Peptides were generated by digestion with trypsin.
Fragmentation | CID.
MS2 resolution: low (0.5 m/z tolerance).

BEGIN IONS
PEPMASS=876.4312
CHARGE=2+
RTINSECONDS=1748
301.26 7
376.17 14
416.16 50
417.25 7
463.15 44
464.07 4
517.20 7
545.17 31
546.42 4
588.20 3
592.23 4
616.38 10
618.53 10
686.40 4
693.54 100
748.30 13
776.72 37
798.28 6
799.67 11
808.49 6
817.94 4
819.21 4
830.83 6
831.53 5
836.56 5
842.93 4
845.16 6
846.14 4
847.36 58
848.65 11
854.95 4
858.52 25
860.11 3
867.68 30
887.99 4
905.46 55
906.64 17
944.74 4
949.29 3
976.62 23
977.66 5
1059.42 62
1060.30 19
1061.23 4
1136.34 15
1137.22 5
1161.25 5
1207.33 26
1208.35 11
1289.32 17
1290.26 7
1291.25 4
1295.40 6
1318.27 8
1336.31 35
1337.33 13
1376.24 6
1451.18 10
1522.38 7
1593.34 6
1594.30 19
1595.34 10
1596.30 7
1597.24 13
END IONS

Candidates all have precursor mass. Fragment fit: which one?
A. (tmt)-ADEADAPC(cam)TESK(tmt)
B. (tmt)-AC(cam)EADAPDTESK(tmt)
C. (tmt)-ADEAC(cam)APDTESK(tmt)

Best fit: C

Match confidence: 0.99
Ions assigned:
301.26,b_1
376.17,y_1
416.16,b_2
417.25,b_2 13C
463.15,y_2
464.07,y_2 13C
517.20,a_3
545.17,b_3
588.20,a_4
592.23,y_3
616.38,b_4
693.54,y_4
748.30,a_5
808.49,y_5
819.21,a_6
847.36,b_6
867.68,prec-H2O²⁺
905.46,y_6
906.64,y_6 13C
976.62,y_7
977.66,y_7 13C
1059.42,b_8
1060.30,b_8 13C
1136.34,y_8
1137.22,y_8 13C
1207.33,y_9
1208.35,y_9 13C
1289.32,b_10
1290.26,b_10 13C
1336.31,y_10
1337.33,y_10 13C